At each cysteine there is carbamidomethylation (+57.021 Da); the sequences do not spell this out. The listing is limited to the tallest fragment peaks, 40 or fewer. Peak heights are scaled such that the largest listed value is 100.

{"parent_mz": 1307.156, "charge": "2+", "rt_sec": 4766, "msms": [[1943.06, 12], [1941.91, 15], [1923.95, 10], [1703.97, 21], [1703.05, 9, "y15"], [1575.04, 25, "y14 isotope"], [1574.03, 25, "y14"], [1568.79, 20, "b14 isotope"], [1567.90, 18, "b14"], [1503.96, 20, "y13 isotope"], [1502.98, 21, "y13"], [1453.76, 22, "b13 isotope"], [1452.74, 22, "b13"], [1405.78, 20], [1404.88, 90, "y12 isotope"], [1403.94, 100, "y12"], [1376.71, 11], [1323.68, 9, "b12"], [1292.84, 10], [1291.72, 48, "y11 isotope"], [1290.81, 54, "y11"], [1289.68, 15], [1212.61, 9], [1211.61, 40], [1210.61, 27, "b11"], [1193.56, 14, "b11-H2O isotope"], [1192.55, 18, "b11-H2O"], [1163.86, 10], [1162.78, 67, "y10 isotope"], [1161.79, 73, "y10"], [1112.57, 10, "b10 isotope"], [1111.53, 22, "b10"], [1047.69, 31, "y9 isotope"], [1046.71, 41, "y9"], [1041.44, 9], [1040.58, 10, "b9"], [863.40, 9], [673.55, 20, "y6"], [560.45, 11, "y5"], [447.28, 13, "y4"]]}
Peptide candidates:
1. FVTDTESMEAVLEDPYILIVNSK [90%]
Theoretical neutral mass: 2612.2931 Da
Share of listed intensity explained: 82%
Cleavages seen: 10 of 22
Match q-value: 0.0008
Taxon: Cutibacterium granulosum
Order taken from the database: F1-M8, P15-I17, V20-K23

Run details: Sample origin: Cutibacterium granulosum DSM 20700. The enzyme used for digestion was trypsin. Data were collected with CID fragmentation on Orbitrap Fusion Lumos. Fragment tolerance: 0.5 m/z.